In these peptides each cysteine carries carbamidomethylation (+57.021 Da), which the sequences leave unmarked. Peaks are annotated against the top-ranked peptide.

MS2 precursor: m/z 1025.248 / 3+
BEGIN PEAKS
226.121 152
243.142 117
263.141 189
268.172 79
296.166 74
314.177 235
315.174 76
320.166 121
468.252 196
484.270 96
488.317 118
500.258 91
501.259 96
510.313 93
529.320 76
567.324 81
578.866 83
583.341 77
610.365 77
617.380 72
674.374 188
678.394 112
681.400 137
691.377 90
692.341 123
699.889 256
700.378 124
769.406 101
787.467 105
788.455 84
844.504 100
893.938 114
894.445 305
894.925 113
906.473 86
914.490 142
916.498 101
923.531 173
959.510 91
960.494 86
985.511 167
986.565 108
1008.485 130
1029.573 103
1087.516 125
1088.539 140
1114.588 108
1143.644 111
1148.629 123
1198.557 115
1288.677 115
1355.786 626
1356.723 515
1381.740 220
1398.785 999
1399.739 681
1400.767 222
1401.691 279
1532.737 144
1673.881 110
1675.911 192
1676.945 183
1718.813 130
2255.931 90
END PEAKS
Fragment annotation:
y4	488.317
y7 +GLE	787.467
y8 +E	916.498
y10 +NI	1143.644
y13 +PSA	1398.785
y13^2	699.889
b3 +GGK	243.142
b6 +PGL	510.313
b10	923.531
b12 +PQ	1148.629
b17	1675.911
y13-NH3	1381.740
y13-NH3^2	691.377
b3-NH3	226.121
Rank 1: GGKPGLTIQAPQLEVSVPSANIEGLEGKLK(+43.01) (confidence 40%)
Precursor neutral mass: 3072.722 Da

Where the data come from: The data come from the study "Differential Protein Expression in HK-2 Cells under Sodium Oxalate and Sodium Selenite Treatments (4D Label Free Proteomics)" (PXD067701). Organism: Homo sapiens. Experimental condition: strain: HK-2; material: cells; treatment: sodium oxalate. Proteolysis was carried out with trypsin. Instrument: Q Exactive, HCD.